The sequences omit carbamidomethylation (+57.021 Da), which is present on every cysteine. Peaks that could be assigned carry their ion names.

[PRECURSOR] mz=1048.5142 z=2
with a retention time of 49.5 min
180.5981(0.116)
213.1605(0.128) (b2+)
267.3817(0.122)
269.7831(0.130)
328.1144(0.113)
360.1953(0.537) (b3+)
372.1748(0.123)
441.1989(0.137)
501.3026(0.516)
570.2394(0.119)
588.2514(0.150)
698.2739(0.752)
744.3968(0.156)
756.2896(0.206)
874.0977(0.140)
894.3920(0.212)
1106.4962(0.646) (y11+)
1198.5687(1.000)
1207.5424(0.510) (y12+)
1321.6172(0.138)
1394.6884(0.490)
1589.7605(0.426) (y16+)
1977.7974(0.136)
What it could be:
1. VLM[Oxidation]FPATLTPSTSSQEKADG (probable, 90%)
Formula: C90H146N22O33S; Backbone bonds with an ion: 5 of 19; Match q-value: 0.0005; Protein's organism: Homo sapiens; Precursor neutral mass: 2095.014 Da

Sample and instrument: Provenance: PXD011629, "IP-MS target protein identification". Conditions of this sample: material: SDS-PAGE gel band of immunoprecipitate; treatment: immunoprecipitation with monoclonal antibody; extract: antibody pull-down, in-gel digest. Protease for the digest: trypsin. Acquired with HCD fragmentation.